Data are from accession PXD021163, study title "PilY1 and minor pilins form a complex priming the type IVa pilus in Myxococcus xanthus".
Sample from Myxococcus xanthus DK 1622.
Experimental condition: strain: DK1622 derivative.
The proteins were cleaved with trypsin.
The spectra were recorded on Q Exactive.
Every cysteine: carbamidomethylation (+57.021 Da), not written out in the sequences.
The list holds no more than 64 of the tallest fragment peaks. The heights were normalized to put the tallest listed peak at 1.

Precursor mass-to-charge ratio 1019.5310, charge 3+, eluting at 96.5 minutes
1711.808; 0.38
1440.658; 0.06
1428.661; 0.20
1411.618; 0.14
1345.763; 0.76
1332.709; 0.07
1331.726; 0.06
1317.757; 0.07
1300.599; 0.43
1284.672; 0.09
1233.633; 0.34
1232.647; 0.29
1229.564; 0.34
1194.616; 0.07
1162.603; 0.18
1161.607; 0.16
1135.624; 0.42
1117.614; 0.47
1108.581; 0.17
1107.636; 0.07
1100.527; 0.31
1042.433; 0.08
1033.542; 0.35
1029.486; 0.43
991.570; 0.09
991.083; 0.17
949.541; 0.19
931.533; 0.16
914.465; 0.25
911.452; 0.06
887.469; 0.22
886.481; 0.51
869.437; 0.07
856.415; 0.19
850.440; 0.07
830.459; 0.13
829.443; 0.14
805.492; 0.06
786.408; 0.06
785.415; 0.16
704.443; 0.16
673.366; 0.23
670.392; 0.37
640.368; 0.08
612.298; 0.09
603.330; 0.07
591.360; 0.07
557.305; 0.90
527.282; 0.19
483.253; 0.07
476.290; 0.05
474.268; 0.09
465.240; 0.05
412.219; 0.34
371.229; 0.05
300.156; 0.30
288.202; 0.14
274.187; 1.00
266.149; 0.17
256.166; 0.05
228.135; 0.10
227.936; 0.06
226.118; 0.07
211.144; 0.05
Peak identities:
y2	274.19
y5	557.31
y6	670.39
y7	785.42
y8	914.47
y9	1029.49
y10	1100.53
y11	1229.56
y12	1300.60
y13	1428.66
y16	1711.81
y16++	856.42
b6	591.36
b7	704.44
b8	805.49
b10	949.54
b11	1135.62
b13	1345.76
b10-H2O	931.53
b11-H2O	1117.61
a11	1107.64
internal-PL	211.14
internal-VQ	228.14
internal-PSVQ	412.22
internal-PSVQA	483.25
internal-PSVQAE	612.30
Peptide matches:
#1 ALVLGHLTGSWPLPSVQAEADEDLPADVR	99%
Modifications: none
Calculated monoisotopic mass: 3055.5615 Da
Error: +3.2 ppm
Explained intensity: 60%
Backbone bonds with an ion: 16 of 28
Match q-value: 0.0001
Organism: Myxococcus xanthus
Residues whose order the peaks leave open: A1-H6, G9-S10, P12-L13, P14-V16, P25-D27, V28-R29